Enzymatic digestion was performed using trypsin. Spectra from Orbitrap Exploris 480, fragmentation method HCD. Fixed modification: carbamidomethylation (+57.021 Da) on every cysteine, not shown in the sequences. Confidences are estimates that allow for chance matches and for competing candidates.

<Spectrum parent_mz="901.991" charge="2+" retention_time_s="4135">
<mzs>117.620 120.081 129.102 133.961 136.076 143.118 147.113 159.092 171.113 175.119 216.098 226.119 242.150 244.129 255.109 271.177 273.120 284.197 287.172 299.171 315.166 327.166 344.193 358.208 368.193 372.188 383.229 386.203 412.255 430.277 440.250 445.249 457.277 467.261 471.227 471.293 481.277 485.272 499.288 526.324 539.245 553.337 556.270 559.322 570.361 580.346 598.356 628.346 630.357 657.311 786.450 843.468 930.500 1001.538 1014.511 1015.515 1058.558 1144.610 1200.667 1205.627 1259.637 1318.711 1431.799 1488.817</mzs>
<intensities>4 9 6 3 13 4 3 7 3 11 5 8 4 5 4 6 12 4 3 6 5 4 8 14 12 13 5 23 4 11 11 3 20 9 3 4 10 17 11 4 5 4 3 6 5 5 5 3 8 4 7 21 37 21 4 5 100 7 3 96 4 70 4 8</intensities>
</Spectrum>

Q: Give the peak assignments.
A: 1058.558 y12, 1205.627 y13, 1318.711 y14, 930.500 y10, 843.468 y9, 1001.538 y11, 457.277 a6, 485.272 b6, 372.188 b5, 273.120 internal SGAG, 175.119 y1, 430.277 y4, 467.261 b6-H2O, 120.081 F immonium, 630.357 y6, 226.119 b3-H2O, 344.193 a5, 1488.817 y16, 786.450 y8, 271.177 y2-NH3, 559.322 y5, 299.171 internal GAGI, 598.356 b7, 216.098 internal SGA, 570.361 a7, 580.346 b7-H2O, 315.166 b4, 244.129 b3, 1431.799 y15, 143.118 internal GI-CO, 284.197 internal GIL, 242.150 internal AGI, 171.113 internal GI, 287.172 a4

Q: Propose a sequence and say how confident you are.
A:
1. VSGAGILFGASGGVAEAALR, 99%

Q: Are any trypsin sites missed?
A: No, none.

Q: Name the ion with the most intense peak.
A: It is y12 at m/z 1058.558: the last 12 residues (GASGGVAEAALR), charge 1+.

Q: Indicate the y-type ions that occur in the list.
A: y1, y4, y5, y6, y8, y9, y10, y11, y12, y13, y14, y15 and y16.

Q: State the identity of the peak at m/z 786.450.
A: Ion y8 is the peak at m/z 786.450: the last 8 residues (GVAEAALR), charge 1+.